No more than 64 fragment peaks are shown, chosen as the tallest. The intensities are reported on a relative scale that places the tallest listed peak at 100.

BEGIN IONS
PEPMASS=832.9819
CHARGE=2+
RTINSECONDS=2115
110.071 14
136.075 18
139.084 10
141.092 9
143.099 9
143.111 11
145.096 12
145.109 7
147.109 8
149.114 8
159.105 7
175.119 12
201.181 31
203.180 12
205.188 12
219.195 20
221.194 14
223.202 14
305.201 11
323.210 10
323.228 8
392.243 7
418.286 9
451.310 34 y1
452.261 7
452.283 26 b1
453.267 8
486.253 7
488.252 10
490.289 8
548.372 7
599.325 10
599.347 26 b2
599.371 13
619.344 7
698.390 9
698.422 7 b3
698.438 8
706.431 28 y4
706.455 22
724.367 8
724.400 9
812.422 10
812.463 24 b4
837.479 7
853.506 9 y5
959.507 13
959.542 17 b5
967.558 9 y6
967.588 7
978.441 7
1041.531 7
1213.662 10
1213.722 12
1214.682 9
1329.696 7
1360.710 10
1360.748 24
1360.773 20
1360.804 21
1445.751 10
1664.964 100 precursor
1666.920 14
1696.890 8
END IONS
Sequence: (itraq8)-FFVNFPSAK(itraq8)
Conf.: almost certain, 99%
Chemical formula: C67[13C]14H121N17[15N]2O18; Monoisotopic mass: 1663.9547 Da; Error: -3.3 ppm; Explained intensity: 32%; Cleavages seen: 6 of 8; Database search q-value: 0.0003; Protein: superoxide dismutase (CYGB, A0ABI7YZ98); Taxon: Felis catus; Stretches of unproven order: P6-A8

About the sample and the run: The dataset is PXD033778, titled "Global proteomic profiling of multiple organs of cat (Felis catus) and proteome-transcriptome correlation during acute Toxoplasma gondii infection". The sample originates from Felis catus. The sample: time: 7 days post-infection. The proteins were cleaved with trypsin. The instrument used was TripleTOF 5600.